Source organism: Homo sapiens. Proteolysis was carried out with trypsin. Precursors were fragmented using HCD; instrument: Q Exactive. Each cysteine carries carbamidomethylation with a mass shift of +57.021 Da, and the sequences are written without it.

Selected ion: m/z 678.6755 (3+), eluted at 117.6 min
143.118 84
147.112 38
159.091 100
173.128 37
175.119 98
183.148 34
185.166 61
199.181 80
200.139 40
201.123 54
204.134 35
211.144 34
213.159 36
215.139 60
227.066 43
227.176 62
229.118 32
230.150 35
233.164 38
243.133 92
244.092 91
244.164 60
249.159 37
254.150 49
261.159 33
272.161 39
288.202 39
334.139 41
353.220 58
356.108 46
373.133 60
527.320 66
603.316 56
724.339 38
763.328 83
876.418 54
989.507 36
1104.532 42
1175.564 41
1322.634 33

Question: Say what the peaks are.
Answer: 175.119 (y1 +R), 763.328 (y5), 876.418 (y6 +L), 989.507 (y7 +L), 1104.532 (y8 +D), 1175.564 (y9 +A), 1322.634 (y10 +F), 244.092 (b2 +DQ), 373.133 (b3 +E), 227.066 (b2-NH3), 356.108 (b3-NH3), 334.139 (int. FAD)

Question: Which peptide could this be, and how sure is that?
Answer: DQELILFADLLCQYHR
Est. probability: 0.99

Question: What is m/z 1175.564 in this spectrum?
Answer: For m/z 1175.564, the assignment is y9: the last 9 residues (ADLLCQYHR), charge 1+.

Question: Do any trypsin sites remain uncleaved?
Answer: Missed sites: 0.